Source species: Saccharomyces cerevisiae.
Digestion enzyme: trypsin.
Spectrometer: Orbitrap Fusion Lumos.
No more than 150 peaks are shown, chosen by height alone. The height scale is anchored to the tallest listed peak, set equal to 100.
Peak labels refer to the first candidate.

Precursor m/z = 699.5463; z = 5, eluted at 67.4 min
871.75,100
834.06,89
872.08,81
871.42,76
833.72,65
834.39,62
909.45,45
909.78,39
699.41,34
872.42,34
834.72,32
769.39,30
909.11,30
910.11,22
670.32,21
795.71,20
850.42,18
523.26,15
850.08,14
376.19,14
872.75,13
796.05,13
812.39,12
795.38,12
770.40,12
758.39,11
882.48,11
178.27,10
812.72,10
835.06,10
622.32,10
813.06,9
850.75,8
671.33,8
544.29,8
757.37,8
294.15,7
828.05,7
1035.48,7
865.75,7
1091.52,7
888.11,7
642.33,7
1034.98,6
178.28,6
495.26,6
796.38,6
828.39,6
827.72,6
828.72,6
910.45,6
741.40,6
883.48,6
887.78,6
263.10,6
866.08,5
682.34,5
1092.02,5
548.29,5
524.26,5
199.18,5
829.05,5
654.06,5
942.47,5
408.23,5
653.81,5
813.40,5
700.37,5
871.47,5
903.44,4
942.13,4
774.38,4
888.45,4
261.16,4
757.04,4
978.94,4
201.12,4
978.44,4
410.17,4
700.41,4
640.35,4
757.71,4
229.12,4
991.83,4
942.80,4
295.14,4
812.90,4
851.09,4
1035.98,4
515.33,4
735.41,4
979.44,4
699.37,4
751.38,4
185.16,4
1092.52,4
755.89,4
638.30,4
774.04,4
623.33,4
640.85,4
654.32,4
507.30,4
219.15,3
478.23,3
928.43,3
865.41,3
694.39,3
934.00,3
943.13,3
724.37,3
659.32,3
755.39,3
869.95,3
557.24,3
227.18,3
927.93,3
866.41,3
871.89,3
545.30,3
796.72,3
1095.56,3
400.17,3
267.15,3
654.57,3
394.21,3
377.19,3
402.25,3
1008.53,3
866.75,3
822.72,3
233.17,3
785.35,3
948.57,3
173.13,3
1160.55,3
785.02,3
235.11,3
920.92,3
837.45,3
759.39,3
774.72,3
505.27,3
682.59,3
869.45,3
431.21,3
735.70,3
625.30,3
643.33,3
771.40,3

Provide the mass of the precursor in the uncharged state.
Multiplying (m/z − 1.00728) by 5 gives a neutral mass of 3492.695 Da.

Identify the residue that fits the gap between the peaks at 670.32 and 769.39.
With a residue mass of 99.07, valine (V) matches the gap of 99.07.

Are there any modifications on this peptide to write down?
Modified: yes (carbamidomethylation on C11 and oxidation on M28).

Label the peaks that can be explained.
internal IL-28 = 199.18; internal DL-28 = 201.12; internal IL = 227.18; internal DL = 229.12; internal LF-28 = 233.17; a2 = 235.11; internal LF = 261.16; b2 = 263.10; internal FF-28 = 267.15; y2 = 294.15; internal FF = 295.14; b3 = 376.19; b3+i = 377.19; internal FFV = 394.21; internal LFF = 408.23; y3 = 431.21; a4 = 495.26; internal LFFV = 507.30; b4 = 523.26; b4+i = 524.26; y4 = 544.29; y4+i = 545.30; y9(2+) = 548.29; y11(2+) = 640.35; y11(2+)+i = 640.85; a5 = 642.33; a5+i = 643.33; y5 = 659.32; b5 = 670.32; b5+i = 671.33; y6-64 = 694.39; a6 = 741.40; b6-18 = 751.38; y13(2+) = 755.39; y13(2+)+i = 755.89; y19(3+) = 757.04; y19(3+)+i = 757.37; y19(3+)+2i = 757.71; y6 = 758.39; y6+i = 759.39; b6 = 769.39; b6+i = 770.40; b6+2i = 771.40; y20(3+) = 795.38; y20(3+)+i = 795.71; y20(3+)+2i = 796.05; y20(3+)+3i = 796.38; y14(2+) = 812.90; y14(2+)+i = 813.40; y21(3+) = 833.72; y21(3+)+i = 834.06; y21(3+)+2i = 834.39; y21(3+)+3i = 834.72; y15-64(2+) = 837.45; y15(2+) = 869.45; y15(2+)+i = 869.95; y22(3+) = 871.42; y7 = 871.47; y22(3+)+i = 871.75; y22(3+)+2i = 872.08; y22(3+)+3i = 872.42; b7 = 882.48; b7+i = 883.48; y23(3+) = 909.11; y23(3+)+i = 909.45; y23(3+)+2i = 909.78; y23(3+)+3i = 910.11; y24(3+) = 942.13; y24(3+)+i = 942.47; y24(3+)+2i = 942.80; y24(3+)+3i = 943.13; y8 = 1008.53; b17-17(2+) = 1034.98; b17-17(2+)+i = 1035.48; b17-17(2+)+2i = 1035.98; y9 = 1095.56

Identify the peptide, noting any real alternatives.
FDLFFVILDDC[+57.0215]NEKIDTELASHIVDLHM[+15.9949]K (99%)